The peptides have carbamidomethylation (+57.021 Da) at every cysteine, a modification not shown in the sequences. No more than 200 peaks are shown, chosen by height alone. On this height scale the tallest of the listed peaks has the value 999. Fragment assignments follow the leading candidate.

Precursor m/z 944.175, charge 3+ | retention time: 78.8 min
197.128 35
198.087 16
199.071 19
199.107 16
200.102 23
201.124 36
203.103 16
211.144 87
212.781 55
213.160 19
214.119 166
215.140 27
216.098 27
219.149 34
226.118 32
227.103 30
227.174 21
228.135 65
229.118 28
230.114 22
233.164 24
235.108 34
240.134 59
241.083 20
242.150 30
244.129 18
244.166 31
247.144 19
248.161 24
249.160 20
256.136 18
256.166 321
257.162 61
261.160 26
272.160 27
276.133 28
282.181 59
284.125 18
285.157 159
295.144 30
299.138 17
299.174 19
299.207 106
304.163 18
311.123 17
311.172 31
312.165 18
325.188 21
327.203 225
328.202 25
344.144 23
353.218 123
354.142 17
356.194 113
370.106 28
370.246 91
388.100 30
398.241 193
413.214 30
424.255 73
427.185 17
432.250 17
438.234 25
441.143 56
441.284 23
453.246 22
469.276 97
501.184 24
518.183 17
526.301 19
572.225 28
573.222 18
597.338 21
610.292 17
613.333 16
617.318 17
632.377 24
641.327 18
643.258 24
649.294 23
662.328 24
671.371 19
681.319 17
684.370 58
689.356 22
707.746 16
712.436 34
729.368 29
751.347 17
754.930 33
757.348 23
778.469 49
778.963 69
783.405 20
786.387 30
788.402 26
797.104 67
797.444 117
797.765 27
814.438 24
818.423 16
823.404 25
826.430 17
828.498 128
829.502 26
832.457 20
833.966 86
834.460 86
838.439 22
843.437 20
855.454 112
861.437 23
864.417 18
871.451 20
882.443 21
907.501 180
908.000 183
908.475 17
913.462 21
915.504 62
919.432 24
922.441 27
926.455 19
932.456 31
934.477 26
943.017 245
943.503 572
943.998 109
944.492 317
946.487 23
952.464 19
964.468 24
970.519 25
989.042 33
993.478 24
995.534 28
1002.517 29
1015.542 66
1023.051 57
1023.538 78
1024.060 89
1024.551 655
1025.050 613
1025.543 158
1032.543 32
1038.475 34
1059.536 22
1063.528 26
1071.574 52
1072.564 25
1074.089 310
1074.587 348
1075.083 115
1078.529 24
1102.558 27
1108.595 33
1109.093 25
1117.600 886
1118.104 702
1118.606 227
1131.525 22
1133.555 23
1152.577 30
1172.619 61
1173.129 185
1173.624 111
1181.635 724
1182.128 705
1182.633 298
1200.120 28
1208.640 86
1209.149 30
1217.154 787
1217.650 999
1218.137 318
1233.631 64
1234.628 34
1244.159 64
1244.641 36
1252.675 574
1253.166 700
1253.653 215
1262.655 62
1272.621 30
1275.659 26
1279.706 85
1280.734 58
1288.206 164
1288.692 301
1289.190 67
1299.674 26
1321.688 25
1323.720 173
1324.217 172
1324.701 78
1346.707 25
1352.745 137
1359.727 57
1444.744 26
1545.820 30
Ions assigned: 1217.65 y(24)++ 13C, 1117.60 y(22)++, 1217.15 y(24)++, 1181.64 y(23)++, 1182.13 y(23)++ 13C, 1118.10 y(22)++ 13C, 1253.17 y(25)++ 13C, 1024.55 y(20)++, 1025.05 y(20)++ 13C, 1252.68 y(25)++, 1074.59 y(21)++ 13C, 1074.09 y(21)++, 1182.63 y(23)++ 13C2, 1118.61 y(22)++ 13C2, 1173.13 y(23)-NH3++, 908.00 y(18)++ 13C, 907.50 y(18)++, 1323.72 y(27)++, 1324.22 y(27)++ 13C, 214.12 internal AAA, 1288.21 y(26)++, 285.16 internal AAAA, 1025.54 y(20)++ 13C2, 1352.75 y(14), 828.50 y(8), 1075.08 y(21)++ 13C2, 1173.62 y(23)-NH3++ 13C, 211.14 internal PL, 1208.64 y(24)-NH3++, 833.97 y(17)++, 1015.54 y(20)-H2O++, 228.14 a(3), 1244.16 y(25)-NH3++, 1172.62 y(23)-H2O++, 282.18 internal PLA, 1071.57 y(11), 201.12 internal SL, 197.13 internal PV, 235.11 internal YA, 754.93 y(15)++, 1108.60 y(22)-H2O++, 242.15 internal LAG, 227.10 internal EP, 1209.15 y(24)-NH3++ 13C, 1200.12 b(25)++, 216.10 internal QS, 788.40 b(16)++, 829.50 y(8) 13C, 1109.09 y(22)-H2O++ 13C, 993.48 b(21)-NH3++, 632.38 y(6), 200.10 internal AQ, 783.41 b(9), 871.45 b(18)-H2O++, 299.17 internal LAGG, 284.13 internal GEP, 432.25 y(4), 199.11 internal EP-CO, 198.09 internal QS-H2O
Peptide call: [Acetyl]-AAAAAAQSVYAFSARPLAGGEPVSLGSLR (prob. 90%)
Modifications: acetylation on the N-terminus
Protein's organism: Homo sapiens

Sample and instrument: Origin (species): Homo sapiens. The sample: material: lung tissue; clinical group: lung adenocarcinoma tumor; method: nanoLC-MS/MS, Q Exactive Plus, data-dependent, label-free. Acquired with HCD fragmentation.